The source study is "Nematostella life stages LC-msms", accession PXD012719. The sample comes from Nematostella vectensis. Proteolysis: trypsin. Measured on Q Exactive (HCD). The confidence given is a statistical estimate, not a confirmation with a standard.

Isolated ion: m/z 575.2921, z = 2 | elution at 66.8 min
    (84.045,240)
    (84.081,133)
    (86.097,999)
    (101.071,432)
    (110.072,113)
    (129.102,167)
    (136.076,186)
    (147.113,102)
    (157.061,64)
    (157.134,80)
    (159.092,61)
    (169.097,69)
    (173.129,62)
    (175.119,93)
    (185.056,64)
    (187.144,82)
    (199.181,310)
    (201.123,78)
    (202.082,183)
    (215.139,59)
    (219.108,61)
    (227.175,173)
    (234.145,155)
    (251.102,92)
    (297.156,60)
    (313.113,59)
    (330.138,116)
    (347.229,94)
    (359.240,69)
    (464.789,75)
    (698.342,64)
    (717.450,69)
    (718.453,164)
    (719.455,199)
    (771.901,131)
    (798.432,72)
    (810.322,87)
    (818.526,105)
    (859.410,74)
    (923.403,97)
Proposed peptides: {"ILLDNVM(+15.99)C(+57.02)R": 0.90}
Modified residues: oxidation on M7 and carbamidomethylation on C8
Theoretical neutral mass: 1148.5682 Da
Precursor mass error: +1.3 ppm
Explained intensity: 33%
Source protein: SRCR domain-containing protein (NEMVEDRAFT_v1g130928, A7STB9)
Location: 287-295
Taxon: Nematostella vectensis
Observed mass: 1148.570 Da
Annotation: 86.097 is imm(L/I); 199.181 is a2; 227.175 is b2; 923.403 is y7; 175.119 is y1; 810.322 is y6; 859.410 is y7-CH4SO